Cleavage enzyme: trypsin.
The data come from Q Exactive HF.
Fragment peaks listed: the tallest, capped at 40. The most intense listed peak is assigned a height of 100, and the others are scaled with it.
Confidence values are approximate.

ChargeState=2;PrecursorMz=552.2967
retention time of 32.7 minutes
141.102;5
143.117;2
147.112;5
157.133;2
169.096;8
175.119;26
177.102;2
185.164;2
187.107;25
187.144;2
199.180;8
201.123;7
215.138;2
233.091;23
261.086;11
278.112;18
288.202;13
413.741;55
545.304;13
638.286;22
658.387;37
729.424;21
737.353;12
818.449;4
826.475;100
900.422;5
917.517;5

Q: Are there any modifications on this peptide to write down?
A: No, there is none to report.

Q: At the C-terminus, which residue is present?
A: Residue: arginine (R).

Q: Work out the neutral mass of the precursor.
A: It is 1102.579 Da, since (m/z − 1.00728) × 2 gives that value.

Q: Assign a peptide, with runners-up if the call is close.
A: YNPALQELR 0.99

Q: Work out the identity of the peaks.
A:
* 826.475 = y7
* 413.741 = y7++
* 658.387 = y5
* 175.119 = y1
* 729.424 = y6
* 278.112 = b2
* 288.202 = y2
* 545.304 = y4
* 261.086 = b2-NH3
* 169.096 = int PA
* 141.102 = int PA-CO

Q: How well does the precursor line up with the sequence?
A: A theoretical m/z of 552.2958 puts the error at +1.6 ppm.

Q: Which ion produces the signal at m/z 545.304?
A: At m/z 545.304: y4, corresponding to the last 4 residues (QELR), charge 1+.